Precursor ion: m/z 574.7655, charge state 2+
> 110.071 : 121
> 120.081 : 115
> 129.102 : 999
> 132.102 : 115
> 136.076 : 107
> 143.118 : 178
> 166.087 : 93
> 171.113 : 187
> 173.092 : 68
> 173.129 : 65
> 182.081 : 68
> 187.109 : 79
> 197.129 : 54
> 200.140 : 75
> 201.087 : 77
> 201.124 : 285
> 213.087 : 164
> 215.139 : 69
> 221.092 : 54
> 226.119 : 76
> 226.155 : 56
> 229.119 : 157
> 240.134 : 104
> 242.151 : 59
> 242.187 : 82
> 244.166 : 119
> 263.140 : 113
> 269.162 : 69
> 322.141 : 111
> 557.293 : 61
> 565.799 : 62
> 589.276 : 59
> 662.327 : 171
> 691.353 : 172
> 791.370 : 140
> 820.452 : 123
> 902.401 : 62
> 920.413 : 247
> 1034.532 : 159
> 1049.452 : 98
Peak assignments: imm F at 120.081 | y1+ at 166.087 | a2+ at 201.124 | b2+ at 229.119 | y2+ at 263.140 | y6+ at 662.327 | y7+ at 791.370 | y8-H2O+ at 902.401 | y8+ at 920.413 | y9+ at 1049.452
Candidates:
  VEEEGDRAPF - 0.99
Modifications: none; Calculated mass: 1147.5146 Da; Precursor error: +1.6 ppm; Matched intensity: 28%; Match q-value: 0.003; Observed mass: 1147.516 Da; Order not shown by the fragments: G5-A8

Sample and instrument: The sample was sourced from Caenorhabditis elegans. The proteins had been digested by chymotrypsin.